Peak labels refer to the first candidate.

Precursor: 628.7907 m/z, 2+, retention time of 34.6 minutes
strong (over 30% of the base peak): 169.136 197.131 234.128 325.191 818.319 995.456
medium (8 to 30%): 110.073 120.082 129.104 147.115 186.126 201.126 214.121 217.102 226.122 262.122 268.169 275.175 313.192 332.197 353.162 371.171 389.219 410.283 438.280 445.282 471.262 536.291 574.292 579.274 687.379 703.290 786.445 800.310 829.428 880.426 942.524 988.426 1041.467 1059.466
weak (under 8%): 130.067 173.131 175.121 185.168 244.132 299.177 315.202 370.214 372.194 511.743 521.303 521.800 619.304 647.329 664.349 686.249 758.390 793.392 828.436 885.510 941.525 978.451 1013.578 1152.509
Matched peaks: y1 = 147.115, y2 = 275.175, y3 = 389.219, y4 = 536.291, y5 = 664.349, y6 = 793.392, y7 = 880.426, y8 = 995.456, b2 = 262.122, y1-H2O = 129.104, y3-NH3 = 372.194, y5-NH3 = 647.329, a2 = 234.128, imm(F) = 120.082
Top hit: NFDSEQFNQK
Reliability: confident, 99%
Lower-ranked matches: n/a
Chemical formula: C54H77N15O20
Theoretical neutral mass: 1255.5469 Da
Intensity explained: 25%
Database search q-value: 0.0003
Observed mass: 1255.567 Da

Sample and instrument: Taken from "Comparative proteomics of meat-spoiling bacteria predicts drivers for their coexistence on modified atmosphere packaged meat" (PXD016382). Conditions of this sample: material: bacterial cells; medium: meat simulation medium; time: exponential growth phase. Proteolysis: trypsin. MS instrument: Q Exactive HF-X | fragmentation: HCD.